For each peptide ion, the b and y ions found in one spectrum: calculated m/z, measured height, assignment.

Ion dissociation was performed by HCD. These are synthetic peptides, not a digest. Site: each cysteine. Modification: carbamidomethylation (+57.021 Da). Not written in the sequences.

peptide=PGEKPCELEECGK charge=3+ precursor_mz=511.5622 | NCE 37
(1121.460;100) <y9>
(147.113;93) <y1>
(364.165;81) <y3>
(622.250;72) <y5>
(204.134;67) <y2>
(561.234;57) <y9++>
(493.208;55) <y4>
(155.081;51) <b2>
(735.334;39) <y6>
(864.377;33) <y7>
(284.124;31) <b3>
(412.219;28) <b4>
(1024.407;23) <y8>

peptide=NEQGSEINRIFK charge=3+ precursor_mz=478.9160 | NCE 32
(532.298;100) <y9++>
(677.409;38) <y5>
(294.181;37) <y2>
(147.113;36) <y1>
(790.493;27) <y6>
(244.093;26) <b2>
(503.788;24) <y8++>
(395.750;24) <y6++>
(596.328;24) <y10++>
(460.272;20) <y7++>
(1063.589;13) <y9>
(919.536;12) <y7>
(339.208;12) <y5++>
(1006.568;11) <y8>
(563.366;8) <y4>
(660.849;7) <y11++>
(372.151;7) <b3>
(407.265;7) <y3>
(282.187;1) <y4++>

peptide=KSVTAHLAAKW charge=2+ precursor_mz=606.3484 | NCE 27
(504.303;100) <b10++>
(879.505;73) <b9>
(1083.595;33) <y10>
(808.468;31) <b8>
(205.097;30) <y1>
(333.192;29) <y2>
(542.301;19) <y10++>
(737.430;18) <b7>
(897.494;18) <y8>
(440.256;18) <b9++>
(996.562;16) <y9>
(725.409;15) <y6>
(1007.600;14) <b10>
(624.346;12) <b6>
(404.229;12) <y3>
(475.266;11) <y4>
(404.737;10) <b8++>
(796.446;9) <y7>
(588.350;9) <y5>
(487.287;8) <b5>
(216.134;6) <b2>
(315.203;6) <b3>
(498.785;4) <y9++>
(449.251;4) <y8++>
(416.250;3) <b4>
(369.219;3) <b7++>